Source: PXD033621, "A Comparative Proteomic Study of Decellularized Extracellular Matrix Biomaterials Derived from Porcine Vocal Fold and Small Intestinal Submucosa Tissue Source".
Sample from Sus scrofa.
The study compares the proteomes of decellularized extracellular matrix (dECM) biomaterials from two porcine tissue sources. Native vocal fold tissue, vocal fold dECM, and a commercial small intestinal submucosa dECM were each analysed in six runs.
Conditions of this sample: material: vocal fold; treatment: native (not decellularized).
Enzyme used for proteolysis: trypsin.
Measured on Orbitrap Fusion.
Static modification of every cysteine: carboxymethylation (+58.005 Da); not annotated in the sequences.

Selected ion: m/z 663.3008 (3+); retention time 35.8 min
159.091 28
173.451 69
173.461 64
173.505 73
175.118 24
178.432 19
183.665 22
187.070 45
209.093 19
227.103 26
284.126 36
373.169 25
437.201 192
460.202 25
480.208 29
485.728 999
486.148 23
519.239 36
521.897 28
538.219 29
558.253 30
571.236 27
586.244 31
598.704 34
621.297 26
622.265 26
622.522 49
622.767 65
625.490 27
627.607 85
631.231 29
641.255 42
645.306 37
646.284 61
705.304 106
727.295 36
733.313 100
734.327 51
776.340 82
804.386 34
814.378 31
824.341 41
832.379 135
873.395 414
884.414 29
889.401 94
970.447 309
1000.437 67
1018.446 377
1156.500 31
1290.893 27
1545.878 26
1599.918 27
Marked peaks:
- 519.239: y4
- 705.304: y6 +GE
- 776.340: y7 +A
- 873.395: y8 +P
- 437.201: y8++
- 970.447: y9 +P
- 485.728: y9++
- 1156.500: y11 +GE
- 460.202: b4
- 646.284: b5 +W
- 733.313: b6 +S
- 832.379: b7 +V
- 889.401: b8 +G
- 1018.446: b9 +E
- 558.253: b10++ +P
- 373.169: y3-NH3
- 227.103: b2-NH3
- 814.378: b7-H2O
- 1000.437: b9-H2O
- 804.386: a7
- 187.070: GE internal
- 284.126: GEP internal
- 159.091: Imm-W
Possible peptides: {"KDSEWSVGEPPAGEEQDK": "99%"}
Monoisotopic mass: 1986.8807 Da
Explained intensity: 75%
Measured neutral mass: 1986.881 Da
Order taken from the database: K1-E4, G13-E14, E15-K18